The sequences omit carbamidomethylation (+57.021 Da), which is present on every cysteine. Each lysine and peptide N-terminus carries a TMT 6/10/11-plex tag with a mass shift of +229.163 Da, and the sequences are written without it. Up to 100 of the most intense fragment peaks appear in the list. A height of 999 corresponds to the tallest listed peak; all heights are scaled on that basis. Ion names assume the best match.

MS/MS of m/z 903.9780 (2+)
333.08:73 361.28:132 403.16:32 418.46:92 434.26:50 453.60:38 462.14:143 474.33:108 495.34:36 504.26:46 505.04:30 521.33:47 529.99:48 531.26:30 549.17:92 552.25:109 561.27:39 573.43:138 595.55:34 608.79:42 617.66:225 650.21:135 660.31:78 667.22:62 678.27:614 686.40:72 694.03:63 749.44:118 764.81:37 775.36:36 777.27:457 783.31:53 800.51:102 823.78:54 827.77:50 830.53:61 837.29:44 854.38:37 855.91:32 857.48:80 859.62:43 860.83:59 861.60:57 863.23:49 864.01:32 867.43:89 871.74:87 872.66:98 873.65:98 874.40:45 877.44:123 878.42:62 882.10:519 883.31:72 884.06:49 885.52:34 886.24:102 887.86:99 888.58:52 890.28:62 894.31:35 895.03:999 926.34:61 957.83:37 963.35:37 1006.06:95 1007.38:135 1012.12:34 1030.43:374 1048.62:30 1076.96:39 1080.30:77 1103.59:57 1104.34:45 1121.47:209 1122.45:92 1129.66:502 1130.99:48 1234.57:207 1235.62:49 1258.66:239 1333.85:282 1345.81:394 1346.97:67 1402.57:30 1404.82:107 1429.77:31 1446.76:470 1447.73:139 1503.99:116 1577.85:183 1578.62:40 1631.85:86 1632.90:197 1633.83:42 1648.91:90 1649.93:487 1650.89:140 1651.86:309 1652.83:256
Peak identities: 895.03 [precursor-H2O²⁺], 678.27 [b4], 1129.66 [y10], 1446.76 [y13], 777.27 [b5], 1345.81 [y12], 1030.43 [y9], 1333.85 [b10], 1258.66 [y11], 1121.47 [b8], 1234.57 [b9], 1632.90 [b13], 462.14 [b2], 1447.73 [y13 isotope], 573.43 [y5], 1007.38 [b7], 650.21 [a4], 361.28 [b1], 749.44 [a5], 1503.99 [b12], 474.33 [y4], 1404.82 [b11], 800.51 [y7], 549.17 [b3], 1122.45 [b8 isotope], 660.31 [b4-H2O], 333.08 [a1], 686.40 [y6], 1346.97 [y12 isotope], 1103.59 [b8-H2O], 888.58 [b6-H2O], 434.26 [a2], 1235.62 [b9 isotope], 521.33 [a3], 1633.83 [b13 isotope], 403.16 [y3], 1429.77 [y13-NH3], 531.26 [b3-H2O]
What it could be:
- MTSEVETNIVAVER (0.99)
Molecular formula: C73[13C]4H132N19[15N]O27S
Calculated monoisotopic mass: 1805.9396 Da
Precursor error: +1.0 ppm
Bonds covered: 12 of 13
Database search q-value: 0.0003

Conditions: Sample species: Mus musculus. Recorded for this sample: material: liver; strain: Collaborative Cross inbred strains (mixed); mixed: 10 Collaborative Cross mice of both sexes plus pooled reference channel. The peptides result from digestion with trypsin. The instrument in this experiment was Orbitrap Fusion Lumos; ions were fragmented by CID. Fragment masses are of low resolution, good to about 0.5 m/z.